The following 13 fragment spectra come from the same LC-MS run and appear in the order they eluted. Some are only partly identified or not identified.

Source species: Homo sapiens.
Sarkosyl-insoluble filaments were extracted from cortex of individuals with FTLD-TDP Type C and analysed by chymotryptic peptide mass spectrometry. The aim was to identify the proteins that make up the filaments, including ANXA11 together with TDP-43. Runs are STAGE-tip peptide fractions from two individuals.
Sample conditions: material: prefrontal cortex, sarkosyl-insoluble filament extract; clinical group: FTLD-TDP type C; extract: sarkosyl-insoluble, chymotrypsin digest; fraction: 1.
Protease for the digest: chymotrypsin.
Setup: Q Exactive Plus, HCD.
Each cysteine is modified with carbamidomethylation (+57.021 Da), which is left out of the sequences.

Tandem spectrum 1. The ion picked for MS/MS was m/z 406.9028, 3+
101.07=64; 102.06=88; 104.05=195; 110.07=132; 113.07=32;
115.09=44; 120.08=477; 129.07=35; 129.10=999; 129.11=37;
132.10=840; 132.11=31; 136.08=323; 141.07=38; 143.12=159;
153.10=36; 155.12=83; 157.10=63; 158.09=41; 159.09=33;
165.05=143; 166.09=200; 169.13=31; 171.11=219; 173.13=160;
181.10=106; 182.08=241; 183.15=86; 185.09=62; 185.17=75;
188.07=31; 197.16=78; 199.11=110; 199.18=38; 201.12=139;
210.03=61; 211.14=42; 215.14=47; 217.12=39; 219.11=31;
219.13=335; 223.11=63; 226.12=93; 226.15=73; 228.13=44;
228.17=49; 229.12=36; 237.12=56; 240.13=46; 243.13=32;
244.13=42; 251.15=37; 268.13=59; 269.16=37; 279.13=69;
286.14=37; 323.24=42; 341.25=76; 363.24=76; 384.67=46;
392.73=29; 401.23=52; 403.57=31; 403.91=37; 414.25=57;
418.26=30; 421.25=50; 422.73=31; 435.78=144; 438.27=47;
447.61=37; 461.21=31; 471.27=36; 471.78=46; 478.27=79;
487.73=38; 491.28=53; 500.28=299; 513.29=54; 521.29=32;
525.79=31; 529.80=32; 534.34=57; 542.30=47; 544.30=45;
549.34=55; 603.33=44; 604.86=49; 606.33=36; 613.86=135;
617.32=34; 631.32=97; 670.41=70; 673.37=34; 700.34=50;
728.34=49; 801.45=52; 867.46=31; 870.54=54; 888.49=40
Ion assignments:
132.10 y1
219.13 y2
500.28 b9++
104.05 imm M
201.12 y2-H2O
341.25 b3
268.13 int. SPT-H2O
491.28 b9-H2O++
401.23 b7++
228.17 b2
438.27 b4-NH3
211.14 b2-NH3
323.24 b3-H2O
286.14 int. SPT
392.73 b7-NH3++
Best hit: KVINKMSPTSL picked at isotope +1 (99%)
Modified residues: none | Molecular formula: C53H96N14O16S

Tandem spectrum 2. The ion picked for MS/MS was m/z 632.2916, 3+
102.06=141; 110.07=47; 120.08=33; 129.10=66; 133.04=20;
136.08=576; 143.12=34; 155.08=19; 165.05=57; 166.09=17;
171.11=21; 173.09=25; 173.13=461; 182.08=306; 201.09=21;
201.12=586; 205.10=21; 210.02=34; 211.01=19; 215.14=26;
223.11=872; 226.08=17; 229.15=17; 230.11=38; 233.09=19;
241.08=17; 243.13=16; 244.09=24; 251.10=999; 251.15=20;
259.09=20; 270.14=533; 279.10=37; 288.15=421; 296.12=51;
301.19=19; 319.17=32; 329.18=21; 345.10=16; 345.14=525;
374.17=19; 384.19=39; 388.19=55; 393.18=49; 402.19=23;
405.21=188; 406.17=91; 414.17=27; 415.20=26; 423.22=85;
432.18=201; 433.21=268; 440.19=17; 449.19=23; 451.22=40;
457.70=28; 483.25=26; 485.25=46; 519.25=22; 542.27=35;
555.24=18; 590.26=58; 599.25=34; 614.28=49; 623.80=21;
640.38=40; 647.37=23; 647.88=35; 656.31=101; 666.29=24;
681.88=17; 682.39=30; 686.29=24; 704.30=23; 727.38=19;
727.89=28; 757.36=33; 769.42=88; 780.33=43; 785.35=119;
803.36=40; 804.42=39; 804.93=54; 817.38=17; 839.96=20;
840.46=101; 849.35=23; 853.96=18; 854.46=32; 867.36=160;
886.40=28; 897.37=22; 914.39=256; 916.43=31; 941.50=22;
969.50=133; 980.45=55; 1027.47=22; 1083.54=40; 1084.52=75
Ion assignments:
251.10 y2-H2O
136.08 imm Y
182.08 y1
914.39 b9
867.36 y7
102.06 imm E
785.35 b8
656.31 b7
406.17 y3
980.45 y8
393.18 b8++
110.07 imm H
485.25 b5
780.33 y6
803.36 y7-CH4SO
542.27 b6
757.36 a8
457.70 b9++
886.40 a9
666.29 y5
244.09 int. GEG
849.35 y7-H2O
449.19 b9-NH3++
519.25 y4
1027.47 b10
897.37 b9-NH3
555.24 y9++
226.08 int. GEG-H2O
Best hit: ARAGEGNEEISNM[+15.9949]IHSY picked at isotope +1 (90%)
Modified residues: oxidation on M13 | Molecular formula: C77H120N24O30S

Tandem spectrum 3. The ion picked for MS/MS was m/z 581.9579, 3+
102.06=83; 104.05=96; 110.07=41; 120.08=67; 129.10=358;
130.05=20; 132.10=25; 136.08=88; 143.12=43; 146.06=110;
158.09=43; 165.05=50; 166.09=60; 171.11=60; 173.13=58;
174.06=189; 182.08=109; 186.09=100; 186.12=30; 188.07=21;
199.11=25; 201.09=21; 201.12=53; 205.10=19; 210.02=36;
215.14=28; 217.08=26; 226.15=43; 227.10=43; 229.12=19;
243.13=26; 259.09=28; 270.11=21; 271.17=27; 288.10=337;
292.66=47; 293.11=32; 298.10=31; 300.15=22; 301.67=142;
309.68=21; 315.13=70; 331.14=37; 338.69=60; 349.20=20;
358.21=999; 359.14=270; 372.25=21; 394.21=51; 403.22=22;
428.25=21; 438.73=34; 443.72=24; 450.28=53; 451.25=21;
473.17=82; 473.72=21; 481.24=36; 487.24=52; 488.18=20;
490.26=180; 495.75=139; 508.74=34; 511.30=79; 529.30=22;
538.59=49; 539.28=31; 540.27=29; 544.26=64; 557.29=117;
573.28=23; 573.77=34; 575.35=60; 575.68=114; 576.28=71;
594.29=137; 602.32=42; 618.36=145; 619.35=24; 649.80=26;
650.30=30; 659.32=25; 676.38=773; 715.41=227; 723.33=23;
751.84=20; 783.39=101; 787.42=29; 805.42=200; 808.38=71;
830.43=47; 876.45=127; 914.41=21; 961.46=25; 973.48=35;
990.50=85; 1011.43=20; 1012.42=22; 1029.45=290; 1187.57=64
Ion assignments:
358.21 y6++
1029.45 b9
715.41 y6
490.26 y4
618.36 y5
594.29 y10++
557.29 b5
783.39 b7
104.05 imm M
102.06 imm E
473.17 int. PEMD
576.28 parent-NH3+++
808.38 y14++
1187.57 y10
830.43 y7
481.24 y8++
539.28 b5-H2O
650.30 y11-H2O++ M+1
186.12 b2
649.80 y11-H2O++
132.10 y1
723.33 y12++
300.15 int. GLE
529.30 a5
1012.42 b9-NH3
428.25 b4
309.68 y5++
349.20 y6-H2O++
229.12 y2-H2O
Best hit: KGLEEPEMDPKSRDL (99%)
Modified residues: none | Molecular formula: C73H122N20O27S | Precursor error: +0.6 ppm

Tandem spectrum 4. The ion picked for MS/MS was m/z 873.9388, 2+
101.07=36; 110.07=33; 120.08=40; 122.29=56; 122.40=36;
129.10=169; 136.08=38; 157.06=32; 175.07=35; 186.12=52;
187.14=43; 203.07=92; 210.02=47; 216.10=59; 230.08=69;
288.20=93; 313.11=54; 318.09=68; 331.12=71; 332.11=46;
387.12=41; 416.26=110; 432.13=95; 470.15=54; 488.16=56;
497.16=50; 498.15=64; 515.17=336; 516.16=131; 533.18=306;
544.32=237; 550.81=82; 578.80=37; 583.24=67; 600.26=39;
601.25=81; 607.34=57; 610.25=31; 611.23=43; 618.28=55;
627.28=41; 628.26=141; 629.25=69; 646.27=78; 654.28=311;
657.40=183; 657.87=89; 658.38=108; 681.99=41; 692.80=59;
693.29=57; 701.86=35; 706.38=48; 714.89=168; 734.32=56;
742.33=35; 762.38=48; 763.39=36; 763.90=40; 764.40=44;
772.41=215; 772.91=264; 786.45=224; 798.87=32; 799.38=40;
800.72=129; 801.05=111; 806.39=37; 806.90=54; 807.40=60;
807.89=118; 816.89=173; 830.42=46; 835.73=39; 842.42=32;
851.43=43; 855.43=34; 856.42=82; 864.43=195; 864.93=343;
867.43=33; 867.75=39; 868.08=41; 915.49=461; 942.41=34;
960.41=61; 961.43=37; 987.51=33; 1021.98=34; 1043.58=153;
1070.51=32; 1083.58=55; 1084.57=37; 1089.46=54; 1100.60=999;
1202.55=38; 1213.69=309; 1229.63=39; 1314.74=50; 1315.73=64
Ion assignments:
1100.60 y9
915.49 y7
864.93 parent-NH3++
515.17 b5-H2O
1213.69 y10
533.18 b5
772.91 y13++ M+1
544.32 y4
786.45 y6
772.41 y13++
864.43 parent-H2O++
657.40 y5
714.89 y12++
1043.58 y8
628.26 b6-H2O
807.89 b14++
416.26 y3
432.13 b4
288.20 y2
203.07 b2
657.87 y11++
550.81 y9++
646.27 b6
331.12 int. DNT
230.08 int. DN
318.09 b3
1315.73 y11 M+1
216.10 int. NT
607.34 y10++
1083.58 y9-NH3
1089.46 b10
313.11 int. DNT-H2O
186.12 int. GK
1314.74 y11
706.38 y12-NH3++
764.40 y13-NH3++ M+1
763.90 y13-NH3++
799.38 b14-NH3++
1202.55 b11
101.07 imm Q
175.07 a2
942.41 b9-H2O
798.87 b14-H2O++
Best hit: SDDNTIGKEEIQQRL picked at isotope +1 (99%)
Modified residues: none | Molecular formula: C71H120N22O29

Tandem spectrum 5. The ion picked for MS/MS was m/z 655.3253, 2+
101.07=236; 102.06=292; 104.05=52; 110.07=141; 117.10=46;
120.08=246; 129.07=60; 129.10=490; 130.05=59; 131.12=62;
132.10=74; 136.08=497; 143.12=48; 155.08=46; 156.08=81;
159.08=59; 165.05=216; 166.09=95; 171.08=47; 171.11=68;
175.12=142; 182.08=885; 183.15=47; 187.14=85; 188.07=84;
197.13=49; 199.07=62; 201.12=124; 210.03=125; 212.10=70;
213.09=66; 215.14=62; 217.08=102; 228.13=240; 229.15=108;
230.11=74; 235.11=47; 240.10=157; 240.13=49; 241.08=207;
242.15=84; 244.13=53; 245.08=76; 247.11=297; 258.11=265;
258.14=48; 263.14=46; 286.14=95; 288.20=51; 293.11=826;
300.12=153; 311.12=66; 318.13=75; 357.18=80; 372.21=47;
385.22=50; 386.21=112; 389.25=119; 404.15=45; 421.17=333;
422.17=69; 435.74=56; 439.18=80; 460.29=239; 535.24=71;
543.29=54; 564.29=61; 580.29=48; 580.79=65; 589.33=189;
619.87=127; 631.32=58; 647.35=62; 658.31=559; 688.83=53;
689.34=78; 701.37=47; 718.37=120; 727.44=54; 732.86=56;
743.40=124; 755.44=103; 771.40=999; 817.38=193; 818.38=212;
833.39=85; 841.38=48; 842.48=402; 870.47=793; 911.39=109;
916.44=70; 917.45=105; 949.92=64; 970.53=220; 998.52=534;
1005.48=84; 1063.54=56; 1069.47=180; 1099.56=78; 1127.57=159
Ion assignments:
771.40 b7
182.08 y1
293.11 y2-H2O
870.47 b8
658.31 b6
998.52 b9
136.08 imm Y
842.48 a8
421.17 y3-H2O
102.06 imm E
101.07 imm Q
970.53 a9
1127.57 b10
201.12 a2
743.40 a7
386.21 b7++
357.18 int. VQE
439.18 y3
311.12 y2
564.29 b10++
435.74 b8++
385.22 b3
Best hit: DIRSGEIVQEY picked at isotope +1 (99%)
Modified residues: none | Molecular formula: C56H89N15O21

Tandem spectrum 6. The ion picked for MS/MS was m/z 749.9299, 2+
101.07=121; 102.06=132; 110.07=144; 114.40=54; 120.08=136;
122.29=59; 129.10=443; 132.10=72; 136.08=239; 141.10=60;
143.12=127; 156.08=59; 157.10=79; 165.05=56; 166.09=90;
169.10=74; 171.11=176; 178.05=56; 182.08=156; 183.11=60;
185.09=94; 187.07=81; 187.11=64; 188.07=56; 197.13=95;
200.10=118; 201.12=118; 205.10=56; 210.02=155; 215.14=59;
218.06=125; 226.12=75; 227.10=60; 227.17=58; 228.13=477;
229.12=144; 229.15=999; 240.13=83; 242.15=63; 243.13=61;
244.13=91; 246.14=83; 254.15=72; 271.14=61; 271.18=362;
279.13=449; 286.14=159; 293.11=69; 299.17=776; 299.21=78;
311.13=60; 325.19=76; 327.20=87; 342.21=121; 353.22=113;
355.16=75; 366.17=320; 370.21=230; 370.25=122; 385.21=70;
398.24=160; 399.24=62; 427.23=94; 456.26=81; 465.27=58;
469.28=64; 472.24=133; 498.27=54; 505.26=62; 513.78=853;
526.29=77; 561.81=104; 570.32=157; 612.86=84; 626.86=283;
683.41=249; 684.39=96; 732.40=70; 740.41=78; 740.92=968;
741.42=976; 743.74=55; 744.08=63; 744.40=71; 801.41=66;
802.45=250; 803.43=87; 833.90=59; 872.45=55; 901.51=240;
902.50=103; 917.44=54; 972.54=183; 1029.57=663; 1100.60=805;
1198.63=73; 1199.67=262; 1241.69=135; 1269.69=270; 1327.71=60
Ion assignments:
229.15 y2
741.42 parent-NH3++ M+1
740.92 parent-NH3++
1100.60 y12
299.17 b4
1029.57 y11
228.13 b3
271.18 a4
1269.69 b15
1199.67 y13
802.45 y8
901.51 y9
972.54 y10
171.11 b2
398.24 b5
1241.69 a15
143.12 a2
370.25 a5
200.10 int. AGA
740.41 parent-H2O++
526.29 b7
169.10 int. AP
132.10 y1
187.11 int. VS
469.28 b6
242.15 int. AVA
141.10 int. AP-CO
Best hit: VAGAVAGAVSRTGTAPL picked at isotope +1 (90%)
Modified residues: none | Molecular formula: C64H112N20O21

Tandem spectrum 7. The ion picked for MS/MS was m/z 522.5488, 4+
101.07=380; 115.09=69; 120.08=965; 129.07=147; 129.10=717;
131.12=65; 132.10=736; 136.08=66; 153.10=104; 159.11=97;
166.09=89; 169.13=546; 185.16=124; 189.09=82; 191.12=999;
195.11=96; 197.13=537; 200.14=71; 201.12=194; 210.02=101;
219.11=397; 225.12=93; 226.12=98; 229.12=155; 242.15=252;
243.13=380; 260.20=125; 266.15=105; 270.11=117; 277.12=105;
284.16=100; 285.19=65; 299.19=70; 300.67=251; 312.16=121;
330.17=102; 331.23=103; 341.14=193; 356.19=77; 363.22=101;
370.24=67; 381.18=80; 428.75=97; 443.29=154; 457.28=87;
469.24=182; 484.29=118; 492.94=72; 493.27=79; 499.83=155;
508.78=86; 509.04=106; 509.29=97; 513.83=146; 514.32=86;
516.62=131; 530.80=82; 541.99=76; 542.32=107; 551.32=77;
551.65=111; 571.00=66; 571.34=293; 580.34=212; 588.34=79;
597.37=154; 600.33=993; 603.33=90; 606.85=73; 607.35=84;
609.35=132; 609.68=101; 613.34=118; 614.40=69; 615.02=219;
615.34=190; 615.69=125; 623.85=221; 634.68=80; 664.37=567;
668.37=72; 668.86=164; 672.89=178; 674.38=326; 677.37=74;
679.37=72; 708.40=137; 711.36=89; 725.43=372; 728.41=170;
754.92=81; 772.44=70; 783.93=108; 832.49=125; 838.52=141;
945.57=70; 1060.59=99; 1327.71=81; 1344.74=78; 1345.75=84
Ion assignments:
191.12 a2
120.08 imm F
132.10 y1
664.37 b12++
219.11 b2
101.07 imm Q
243.13 y2-NH3
571.34 b10++
242.15 y2-H2O
580.34 b16+++
728.41 b13++
513.83 b9++
609.35 b17+++
551.65 b15+++ M+1
266.15 int. PVS-H2O
330.17 y3-NH3
284.16 int. PVS
457.28 b8++
607.35 b11++ M+1
1327.71 b12
551.32 b15+++
606.85 b11++
Best hit: AFIKRTPVIDADKPVSSQL picked at isotope +2 (99%)
Modified residues: none | Molecular formula: C94H157N25O28

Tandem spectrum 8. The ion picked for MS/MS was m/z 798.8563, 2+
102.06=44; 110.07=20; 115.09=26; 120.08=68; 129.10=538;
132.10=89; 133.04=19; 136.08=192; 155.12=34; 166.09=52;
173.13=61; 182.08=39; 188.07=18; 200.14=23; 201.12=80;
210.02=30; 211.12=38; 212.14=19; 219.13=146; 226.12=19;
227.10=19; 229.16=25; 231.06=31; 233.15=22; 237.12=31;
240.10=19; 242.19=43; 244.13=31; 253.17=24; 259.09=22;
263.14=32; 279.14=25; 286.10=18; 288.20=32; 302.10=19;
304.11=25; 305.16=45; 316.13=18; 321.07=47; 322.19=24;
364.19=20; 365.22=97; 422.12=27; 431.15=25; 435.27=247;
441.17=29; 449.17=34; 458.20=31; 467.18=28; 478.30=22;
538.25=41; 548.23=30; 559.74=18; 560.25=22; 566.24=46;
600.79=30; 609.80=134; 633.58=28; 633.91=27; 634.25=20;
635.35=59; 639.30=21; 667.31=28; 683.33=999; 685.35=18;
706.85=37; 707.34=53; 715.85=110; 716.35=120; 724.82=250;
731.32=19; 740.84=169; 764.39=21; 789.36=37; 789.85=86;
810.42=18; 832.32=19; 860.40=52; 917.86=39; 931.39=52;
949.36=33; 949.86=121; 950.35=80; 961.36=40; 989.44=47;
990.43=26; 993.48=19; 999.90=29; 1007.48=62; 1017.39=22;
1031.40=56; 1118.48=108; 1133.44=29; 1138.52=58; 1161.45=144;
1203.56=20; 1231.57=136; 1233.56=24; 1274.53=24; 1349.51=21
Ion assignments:
683.33 y12++
435.27 y3
740.84 y13++
1161.45 b11
120.08 imm F
1007.48 y9
635.35 y5
1138.52 y10
166.09 y1
305.16 y2-NH3
102.06 imm E
231.06 b2
458.20 b4
441.17 b4-NH3
1133.44 a11
1274.53 b12
322.19 y2
639.30 y11-NH3++
764.39 y6
832.32 b8
302.10 b3
Best hit: DDARMGGEEAEIRF picked at isotope +1 (99%)
Modified residues: none | Molecular formula: C65H102N20O25S

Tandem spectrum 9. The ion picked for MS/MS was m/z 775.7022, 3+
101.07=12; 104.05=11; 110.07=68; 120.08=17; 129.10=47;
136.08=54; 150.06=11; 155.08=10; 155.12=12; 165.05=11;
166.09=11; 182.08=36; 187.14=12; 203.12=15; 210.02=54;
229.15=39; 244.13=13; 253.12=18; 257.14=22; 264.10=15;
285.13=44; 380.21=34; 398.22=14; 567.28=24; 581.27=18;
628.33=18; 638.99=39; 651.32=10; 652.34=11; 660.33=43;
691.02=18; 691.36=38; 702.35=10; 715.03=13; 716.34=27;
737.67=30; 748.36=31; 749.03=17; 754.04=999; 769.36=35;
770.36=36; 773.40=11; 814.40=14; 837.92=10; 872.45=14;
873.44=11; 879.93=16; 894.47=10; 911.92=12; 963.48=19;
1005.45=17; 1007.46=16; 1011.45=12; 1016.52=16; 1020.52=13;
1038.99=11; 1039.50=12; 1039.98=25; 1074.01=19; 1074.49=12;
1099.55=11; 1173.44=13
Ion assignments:
754.04 parent-CH4SO+++
660.33 y12++
229.15 y2
769.36 parent-H2O+++
716.34 y13-NH3++
1039.98 b19-NH3++
581.27 b10++
628.33 y12-CH4SO++
1005.45 b9
1016.52 y10
879.93 y17-CH4SO++
203.12 a2
872.45 y8
1011.45 b18-NH3++
911.92 y17++
104.05 imm M
1038.99 y19-NH3++
1099.55 y11-CH4SO
702.35 y6
651.32 y12-H2O++
Best hit: VMDRMGSVERM[+15.9949]GSGIERMGPL picked at isotope +1 (85%)
Modified residues: oxidation on M11 | Molecular formula: C93H162N30O31S4

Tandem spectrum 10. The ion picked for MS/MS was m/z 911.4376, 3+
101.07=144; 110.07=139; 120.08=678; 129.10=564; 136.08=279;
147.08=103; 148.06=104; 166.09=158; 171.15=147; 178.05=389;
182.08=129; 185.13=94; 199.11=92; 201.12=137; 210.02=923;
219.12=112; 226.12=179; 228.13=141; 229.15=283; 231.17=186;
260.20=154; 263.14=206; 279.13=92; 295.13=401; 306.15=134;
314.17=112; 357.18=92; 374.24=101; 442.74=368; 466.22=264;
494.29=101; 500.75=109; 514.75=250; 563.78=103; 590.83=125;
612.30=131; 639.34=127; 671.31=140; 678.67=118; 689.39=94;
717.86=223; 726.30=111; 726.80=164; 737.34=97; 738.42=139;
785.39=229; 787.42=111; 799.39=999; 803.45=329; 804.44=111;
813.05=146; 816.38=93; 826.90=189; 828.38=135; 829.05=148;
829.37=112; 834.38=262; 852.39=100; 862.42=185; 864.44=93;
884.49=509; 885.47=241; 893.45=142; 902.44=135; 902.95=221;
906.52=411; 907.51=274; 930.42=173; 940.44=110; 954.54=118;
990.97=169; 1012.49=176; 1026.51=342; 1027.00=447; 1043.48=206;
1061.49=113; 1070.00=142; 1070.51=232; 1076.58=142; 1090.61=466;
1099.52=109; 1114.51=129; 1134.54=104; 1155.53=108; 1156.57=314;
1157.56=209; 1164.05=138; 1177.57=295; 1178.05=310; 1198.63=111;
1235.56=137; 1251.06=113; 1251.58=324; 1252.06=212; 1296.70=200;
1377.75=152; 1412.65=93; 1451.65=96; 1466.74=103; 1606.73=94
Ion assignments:
799.39 b14++
120.08 imm F
1027.00 b19++
1251.58 b23++
1178.05 b22++
136.08 imm Y
1070.51 b20++
717.86 b13++
231.17 y2
101.07 imm Q
Best hit: TTRGVAERTPSFMYPQ[+0.9840]GTASSQM[+15.9949]VL (40%) / TTRGVAERTPSFMYPQGTASSQ[+0.9840]M[+15.9949]VL (30%) / TTRGVAERTPSFMYPQGTASSQM[+15.9949]VL picked at isotope +1 (10%)

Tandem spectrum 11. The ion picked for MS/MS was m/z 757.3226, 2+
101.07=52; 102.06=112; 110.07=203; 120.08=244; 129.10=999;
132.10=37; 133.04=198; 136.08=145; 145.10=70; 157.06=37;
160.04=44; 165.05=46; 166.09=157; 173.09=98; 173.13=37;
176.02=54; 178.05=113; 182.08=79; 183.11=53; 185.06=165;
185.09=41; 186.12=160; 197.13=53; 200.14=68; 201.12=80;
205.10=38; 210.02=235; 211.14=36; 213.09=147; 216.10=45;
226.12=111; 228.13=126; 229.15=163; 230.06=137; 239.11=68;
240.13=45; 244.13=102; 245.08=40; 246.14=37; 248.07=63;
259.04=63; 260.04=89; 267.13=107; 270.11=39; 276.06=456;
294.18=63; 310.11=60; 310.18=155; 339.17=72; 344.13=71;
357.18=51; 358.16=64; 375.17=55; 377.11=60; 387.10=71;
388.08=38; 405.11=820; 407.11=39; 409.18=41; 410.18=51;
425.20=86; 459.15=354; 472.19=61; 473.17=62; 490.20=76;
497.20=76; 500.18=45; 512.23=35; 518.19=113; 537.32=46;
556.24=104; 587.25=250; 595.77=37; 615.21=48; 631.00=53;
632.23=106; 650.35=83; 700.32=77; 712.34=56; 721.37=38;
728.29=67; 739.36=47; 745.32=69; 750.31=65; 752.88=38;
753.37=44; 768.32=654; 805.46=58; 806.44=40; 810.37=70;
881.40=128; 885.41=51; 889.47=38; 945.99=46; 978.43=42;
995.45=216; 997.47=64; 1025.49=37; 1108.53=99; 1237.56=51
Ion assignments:
405.11 b3
768.32 y6
276.06 b2
459.15 int. PDMD
587.25 int. PDMDK
995.45 y8
133.04 a1
310.18 y2
136.08 imm Y
881.40 y7
518.19 b4
102.06 imm E
632.23 b5
556.24 y4
1108.53 y9
425.20 y3
182.08 y1
490.20 a4
339.17 int. EIN-H2O
344.13 int. PDM
387.10 b3-H2O
745.32 b6
728.29 b6-NH3
750.31 y6-H2O
358.16 int. DEI
248.07 a2
377.11 a3
375.17 int. MDK
1237.56 y10
357.18 int. EIN
615.21 b5-NH3
500.18 b4-H2O
978.43 y8-NH3
Best hit: CDEINLPDMDKY picked at isotope +1 (99%)
Modified residues: only the fixed ones | Molecular formula: C63H97N15O24S2

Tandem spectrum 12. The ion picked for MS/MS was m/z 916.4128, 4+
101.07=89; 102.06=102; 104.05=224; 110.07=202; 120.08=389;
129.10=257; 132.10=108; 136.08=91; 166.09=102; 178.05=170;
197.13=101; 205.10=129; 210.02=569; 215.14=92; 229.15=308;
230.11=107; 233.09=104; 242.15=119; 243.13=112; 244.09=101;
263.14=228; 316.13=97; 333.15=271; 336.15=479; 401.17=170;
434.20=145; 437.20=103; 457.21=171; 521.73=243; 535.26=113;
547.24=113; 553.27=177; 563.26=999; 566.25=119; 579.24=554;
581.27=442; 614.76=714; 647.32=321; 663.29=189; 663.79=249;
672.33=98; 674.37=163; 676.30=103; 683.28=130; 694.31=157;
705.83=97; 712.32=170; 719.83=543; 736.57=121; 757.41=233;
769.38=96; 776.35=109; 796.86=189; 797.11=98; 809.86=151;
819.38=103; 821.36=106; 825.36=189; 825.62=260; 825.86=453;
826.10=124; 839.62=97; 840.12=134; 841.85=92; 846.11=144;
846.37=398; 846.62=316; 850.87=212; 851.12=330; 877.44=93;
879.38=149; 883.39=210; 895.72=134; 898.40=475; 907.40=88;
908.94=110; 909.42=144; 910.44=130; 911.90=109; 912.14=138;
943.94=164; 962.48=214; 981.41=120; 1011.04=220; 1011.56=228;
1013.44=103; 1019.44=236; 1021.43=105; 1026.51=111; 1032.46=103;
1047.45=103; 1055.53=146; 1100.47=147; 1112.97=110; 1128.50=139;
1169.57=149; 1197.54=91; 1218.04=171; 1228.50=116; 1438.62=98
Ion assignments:
614.76 b10++
579.24 b9++
719.83 b12++
120.08 imm F
647.32 b5
663.79 b11++ M+1
521.73 b8++
263.14 y2
104.05 imm M
883.39 b15++
110.07 imm H
663.29 b11++
457.21 b7++
981.41 b24+++
1228.50 b10
776.35 b6
911.90 parent-NH3++++
132.10 y1
1013.44 y16++
102.06 imm E
101.07 imm Q
Best hit: RFLDDEHEDAPLPTEEEKKECDEELQDTML picked at isotope +1 (85%) / RFLDDEHEDAPLPTEEEKKECDEELQ[+0.9840]DTML (5%)
Modified residues: only the fixed ones | Molecular formula: C153H237N39O61S2

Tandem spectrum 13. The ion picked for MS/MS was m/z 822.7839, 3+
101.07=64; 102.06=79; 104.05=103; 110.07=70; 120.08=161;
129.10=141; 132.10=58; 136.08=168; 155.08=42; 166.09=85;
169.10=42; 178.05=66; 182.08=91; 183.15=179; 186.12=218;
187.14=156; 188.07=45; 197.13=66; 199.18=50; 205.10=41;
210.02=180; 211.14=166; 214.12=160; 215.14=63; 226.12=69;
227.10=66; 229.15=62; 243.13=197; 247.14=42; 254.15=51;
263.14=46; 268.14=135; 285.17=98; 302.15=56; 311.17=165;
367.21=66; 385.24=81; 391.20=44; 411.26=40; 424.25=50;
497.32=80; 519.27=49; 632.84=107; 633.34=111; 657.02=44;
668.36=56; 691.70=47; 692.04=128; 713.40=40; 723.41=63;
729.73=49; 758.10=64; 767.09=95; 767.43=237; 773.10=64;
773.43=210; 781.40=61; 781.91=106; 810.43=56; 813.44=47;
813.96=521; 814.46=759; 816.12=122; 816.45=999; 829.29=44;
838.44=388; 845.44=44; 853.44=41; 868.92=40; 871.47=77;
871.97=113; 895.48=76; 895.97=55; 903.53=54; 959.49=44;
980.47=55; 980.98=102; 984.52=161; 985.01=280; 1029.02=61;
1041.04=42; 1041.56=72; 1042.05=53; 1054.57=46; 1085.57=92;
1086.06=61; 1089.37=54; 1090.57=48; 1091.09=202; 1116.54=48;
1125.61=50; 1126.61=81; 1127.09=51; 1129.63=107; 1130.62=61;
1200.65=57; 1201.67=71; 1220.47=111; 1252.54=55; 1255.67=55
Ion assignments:
816.45 parent-NH3+++
814.46 y15++ M+1
813.96 y15++
838.44 b7
985.01 y18++ M+1
120.08 imm F
984.52 y18++
214.12 int. AAA
268.14 b2-NH3
816.12 parent-H2O+++
871.97 y16++ M+1
633.34 b12++ M+1
632.84 b12++
1129.63 y9
781.91 b15++ M+1
285.17 b2
166.09 y1
497.32 b4
102.06 imm E
871.47 y16++
367.21 b3-NH3
101.07 a1
723.41 b6
781.40 b15++
668.36 b13++
903.53 y7
519.27 b10++
1090.57 b11-H2O
845.44 b16++
Best hit: QRVIPEDGAAARAPEQVQRLIF picked at isotope +2 (95%)
Modified residues: none | Molecular formula: C108H178N34O32